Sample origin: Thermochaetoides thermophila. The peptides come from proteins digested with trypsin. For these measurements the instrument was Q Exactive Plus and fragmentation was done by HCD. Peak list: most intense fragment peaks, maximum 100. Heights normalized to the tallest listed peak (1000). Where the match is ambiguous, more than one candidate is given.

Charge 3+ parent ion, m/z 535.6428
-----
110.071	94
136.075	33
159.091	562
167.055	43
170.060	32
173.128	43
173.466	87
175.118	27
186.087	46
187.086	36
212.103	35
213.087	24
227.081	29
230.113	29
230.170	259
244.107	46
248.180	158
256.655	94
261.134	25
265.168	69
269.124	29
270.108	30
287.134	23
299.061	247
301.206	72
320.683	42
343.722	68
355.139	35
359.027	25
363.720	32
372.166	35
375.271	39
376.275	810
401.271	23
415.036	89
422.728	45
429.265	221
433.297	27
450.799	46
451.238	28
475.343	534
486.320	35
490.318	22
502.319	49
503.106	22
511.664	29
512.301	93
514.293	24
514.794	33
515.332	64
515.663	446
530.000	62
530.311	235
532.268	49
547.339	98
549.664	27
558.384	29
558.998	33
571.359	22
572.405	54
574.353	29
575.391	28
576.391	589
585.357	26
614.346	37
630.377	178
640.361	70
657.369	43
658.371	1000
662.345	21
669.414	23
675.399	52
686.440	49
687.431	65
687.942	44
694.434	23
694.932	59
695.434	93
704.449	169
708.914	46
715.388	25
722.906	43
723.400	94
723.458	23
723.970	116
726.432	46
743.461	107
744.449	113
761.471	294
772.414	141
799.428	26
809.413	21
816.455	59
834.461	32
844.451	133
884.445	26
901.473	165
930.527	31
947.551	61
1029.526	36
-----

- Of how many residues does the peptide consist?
  Peptide length = 10 residues.

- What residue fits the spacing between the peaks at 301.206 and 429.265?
  Taking the difference yields 128.059, in agreement with glutamine (Q), residue mass 128.059.

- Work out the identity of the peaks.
  159.091 imm. W | 186.087 int. GQ | 212.103 int. QT-H2O | 230.113 int. QT | 230.170 intact tag | 244.107 int. WG | 269.124 int. GQT-H2O | 287.134 int. GQT | 301.206 b1 | 343.722 y4-H2O 2+ | 372.166 int. QWG | 376.275 y1 | 401.271 a2 | 429.265 b2 | 475.343 y2 | 502.319 a3 | 512.301 b3-H2O | 530.311 b3 | 558.384 y3-H2O | 576.391 y3 | 630.377 a4 | 640.361 b4-H2O | 658.371 b4 | 686.440 y4-H2O | 704.449 y4 | 743.461 y5-H2O | 744.449 y5-NH3 | 761.471 y5 | 816.455 a5 | 844.451 b5 | 884.445 b6-NH3 | 901.473 b6 | 930.527 y6-NH3 | 947.551 y6 | 1029.526 b7

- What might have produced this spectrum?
  (+229.16)-AQTQWGQTVK(+229.16)
Estimated probability: 99%